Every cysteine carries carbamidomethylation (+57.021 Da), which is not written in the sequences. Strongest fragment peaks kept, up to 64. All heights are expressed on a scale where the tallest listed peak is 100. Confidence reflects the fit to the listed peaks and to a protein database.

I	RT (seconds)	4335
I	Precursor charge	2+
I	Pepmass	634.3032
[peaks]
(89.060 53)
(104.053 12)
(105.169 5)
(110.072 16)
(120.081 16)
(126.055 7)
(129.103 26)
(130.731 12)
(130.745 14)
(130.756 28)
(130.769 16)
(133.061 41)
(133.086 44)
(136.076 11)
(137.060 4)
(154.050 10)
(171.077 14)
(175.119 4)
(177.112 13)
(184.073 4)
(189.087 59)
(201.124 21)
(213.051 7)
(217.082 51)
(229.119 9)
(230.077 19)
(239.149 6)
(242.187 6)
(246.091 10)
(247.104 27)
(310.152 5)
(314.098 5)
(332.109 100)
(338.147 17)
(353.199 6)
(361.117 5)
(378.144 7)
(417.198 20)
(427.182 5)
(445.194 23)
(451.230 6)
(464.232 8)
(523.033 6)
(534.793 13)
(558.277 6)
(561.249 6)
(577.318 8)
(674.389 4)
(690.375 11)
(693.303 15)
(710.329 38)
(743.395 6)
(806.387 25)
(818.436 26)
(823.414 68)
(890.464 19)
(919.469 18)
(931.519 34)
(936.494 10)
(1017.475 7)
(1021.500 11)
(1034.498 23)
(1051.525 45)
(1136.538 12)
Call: SEDILKGFMNN
Probability: 99%
Lower-ranked matches: none
Elemental formula: C54H86N14O19S
Theoretical neutral mass: 1266.5914 Da
Precursor mass error: +0.3 ppm
Matched intensity: 61%
Bond coverage: 8 of 10
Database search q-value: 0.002
Neutral mass: 1266.592 Da
Fragment annotation: 332.11 -> b3, 823.41 -> y7, 189.09 -> a2, 217.08 -> b2, 1051.53 -> y9, 133.06 -> y1, 710.33 -> y6, 247.10 -> y2, 806.39 -> y7-NH3, 1034.50 -> y9-NH3, 445.19 -> b4, 201.12 -> internal-DI-CO, 417.20 -> a4, 230.08 -> y2-NH3, 890.46 -> b8, 919.47 -> y8-NH3, 120.08 -> immonium F, 693.30 -> y6-NH3, 104.05 -> immonium M, 1021.50 -> b9, 936.49 -> y8, 246.09 -> internal-MN, 229.12 -> internal-DI, 464.23 -> internal-KGFM, 378.14 -> y3, 242.19 -> internal-LK, 558.28 -> b5, 743.40 -> b7, 361.12 -> y3-NH3, 427.18 -> b4-H2O, 314.10 -> b3-H2O

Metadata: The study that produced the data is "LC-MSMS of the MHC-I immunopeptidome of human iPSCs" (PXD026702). This one is from Homo sapiens. Prep note: protease digestion skipped. The data come from Q Exactive HF.